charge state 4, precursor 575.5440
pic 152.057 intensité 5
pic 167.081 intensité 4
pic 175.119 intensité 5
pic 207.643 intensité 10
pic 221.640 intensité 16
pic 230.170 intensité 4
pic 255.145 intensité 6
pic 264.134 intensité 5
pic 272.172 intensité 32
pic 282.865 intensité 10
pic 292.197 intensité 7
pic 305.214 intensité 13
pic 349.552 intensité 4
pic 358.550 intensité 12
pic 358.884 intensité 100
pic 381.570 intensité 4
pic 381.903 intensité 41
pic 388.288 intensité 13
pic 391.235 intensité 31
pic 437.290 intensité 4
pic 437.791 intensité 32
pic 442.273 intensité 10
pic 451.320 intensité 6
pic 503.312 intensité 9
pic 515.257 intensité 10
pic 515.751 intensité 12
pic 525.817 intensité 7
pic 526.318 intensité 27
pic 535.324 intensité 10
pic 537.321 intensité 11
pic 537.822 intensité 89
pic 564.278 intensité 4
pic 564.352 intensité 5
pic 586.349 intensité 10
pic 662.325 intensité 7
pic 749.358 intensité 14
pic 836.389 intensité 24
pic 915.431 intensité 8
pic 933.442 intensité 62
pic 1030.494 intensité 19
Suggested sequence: [TMTpro]-HK[TMTpro]MS[Phospho]PPPSSFNEPR
Chance of being right: 0.99
Other contenders: n/a
Calculated mass: 2298.1477 Da
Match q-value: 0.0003
Neutral mass: 2298.147 Da
Residues the ladder does not order: N11-E12
Peaks accounted for:
175.12,y(1)
221.64,b(1)++
255.15,y(2)-NH3
272.17,y(2)
292.20,b(2)+++
305.21,whole tag
437.79,b(2)++
442.27,b(1)
503.31,b(3)++
515.26,y(4)
515.75,y(9)++
537.82,b(4)-H3PO4++
564.28,y(10)++
564.35,internal K[TMTpro]M
586.35,b(5)-H3PO4++
662.33,y(5)
749.36,y(6)
836.39,y(7)
915.43,y(8)-H2O
933.44,y(8)
1030.49,y(9)

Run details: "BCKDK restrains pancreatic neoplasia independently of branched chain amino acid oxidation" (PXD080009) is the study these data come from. Species of origin: Mus musculus. Experimental condition: material: pancreas tissue; extract: phosphopeptide enrichment (Fe-NTA). Peptides were produced with trypsin as the protease. These are HCD spectra acquired on Orbitrap Fusion Lumos.